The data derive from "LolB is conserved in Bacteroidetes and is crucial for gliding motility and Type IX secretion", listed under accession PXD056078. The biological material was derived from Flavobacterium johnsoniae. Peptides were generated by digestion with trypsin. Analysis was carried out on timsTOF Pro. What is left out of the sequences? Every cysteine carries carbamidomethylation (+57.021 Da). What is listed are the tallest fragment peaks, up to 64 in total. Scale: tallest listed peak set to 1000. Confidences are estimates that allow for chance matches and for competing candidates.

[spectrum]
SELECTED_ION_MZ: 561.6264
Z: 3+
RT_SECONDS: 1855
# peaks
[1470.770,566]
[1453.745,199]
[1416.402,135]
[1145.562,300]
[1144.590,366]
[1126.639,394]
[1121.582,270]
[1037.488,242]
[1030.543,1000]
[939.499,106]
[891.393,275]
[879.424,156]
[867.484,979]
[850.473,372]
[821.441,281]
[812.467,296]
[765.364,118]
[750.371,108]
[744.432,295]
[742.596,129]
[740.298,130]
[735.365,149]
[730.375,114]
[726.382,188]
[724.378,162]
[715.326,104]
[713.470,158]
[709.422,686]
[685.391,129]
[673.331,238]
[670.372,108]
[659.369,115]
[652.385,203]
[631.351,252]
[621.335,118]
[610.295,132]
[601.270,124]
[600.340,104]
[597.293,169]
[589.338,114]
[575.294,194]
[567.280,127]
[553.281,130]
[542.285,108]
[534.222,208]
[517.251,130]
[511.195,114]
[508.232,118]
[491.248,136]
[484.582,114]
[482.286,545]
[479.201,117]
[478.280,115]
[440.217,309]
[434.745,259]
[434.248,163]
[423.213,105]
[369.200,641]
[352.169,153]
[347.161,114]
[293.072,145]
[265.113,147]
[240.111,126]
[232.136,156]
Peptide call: VNPDINYGTGGLLHGR [99%]
Chemical formula: C73H115N23O23
Precursor error: +2.2 ppm
Matched intensity: 38%
Cleavages seen: 9 of 15
Observed mass: 1681.857 Da
Stretches of unproven order: V1-N2, P3-I5, G8-T9, G11-L12, G15-R16
Peak annotations: y(10) at 1030.543 | y(9) at 867.484 | y(7) at 709.422 | y(3) at 369.200 | y(4) at 482.286 | y(11) at 1144.590 | internal NPDI at 440.217 | y(6) at 652.385 | b(14)(2+) at 726.382 | y(9)(2+) at 434.248 | y(2) at 232.136 | y(3)-NH3 at 352.169 | y(14)(2+) at 735.365